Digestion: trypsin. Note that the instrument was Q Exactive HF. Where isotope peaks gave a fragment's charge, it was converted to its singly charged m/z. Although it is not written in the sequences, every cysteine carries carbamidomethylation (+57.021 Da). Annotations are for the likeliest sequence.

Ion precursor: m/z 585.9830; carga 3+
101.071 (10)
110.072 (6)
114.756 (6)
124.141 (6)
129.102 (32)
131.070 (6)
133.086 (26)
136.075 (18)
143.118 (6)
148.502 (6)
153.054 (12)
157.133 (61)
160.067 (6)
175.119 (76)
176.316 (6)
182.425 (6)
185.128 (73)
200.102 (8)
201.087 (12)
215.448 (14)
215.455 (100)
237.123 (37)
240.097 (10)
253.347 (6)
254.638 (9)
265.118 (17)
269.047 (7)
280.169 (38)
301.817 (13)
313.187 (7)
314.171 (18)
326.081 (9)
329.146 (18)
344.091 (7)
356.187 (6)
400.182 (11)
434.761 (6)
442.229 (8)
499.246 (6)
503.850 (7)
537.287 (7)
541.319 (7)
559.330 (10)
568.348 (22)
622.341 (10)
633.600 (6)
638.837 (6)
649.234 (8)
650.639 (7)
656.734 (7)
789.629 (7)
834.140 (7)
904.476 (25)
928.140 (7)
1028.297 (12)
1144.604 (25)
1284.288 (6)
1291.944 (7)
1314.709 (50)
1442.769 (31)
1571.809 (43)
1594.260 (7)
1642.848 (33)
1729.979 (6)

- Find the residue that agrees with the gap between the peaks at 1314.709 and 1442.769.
  The separation is 128.060, consistent with glutamine (Q) at residue mass 128.059.

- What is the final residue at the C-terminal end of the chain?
  Arginine [R].

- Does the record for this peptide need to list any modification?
  The answer is no.

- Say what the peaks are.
  175.12: y1, 559.33: y4, 280.17: y4^2+, 537.29: y9^2+, 1144.60: y10, 622.34: y11^2+, 1314.71: y12, 1442.77: y13, 1571.81: y14, 1642.85: y15, 185.13: b2, 314.17: b3, 442.23: b4, 541.32: y4-H2O, 157.13: a2, 200.10: int(QA), 201.09: int(AE), 329.15: int(AEQ), 400.18: int(AEQA), 101.07: imm Q

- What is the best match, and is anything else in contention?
  IAEQAVAKAEADLRDR
Reliability: almost certain
Other possibilities: none

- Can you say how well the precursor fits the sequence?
  The error is -0.2 ppm relative to the theoretical m/z of 585.9831.

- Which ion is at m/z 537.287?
  That peak, m/z 537.287, is y9^2+: the last 9 residues (KAEADLRDR), charge 2+.

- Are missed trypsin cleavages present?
  Yes, 2: after K8 and R14.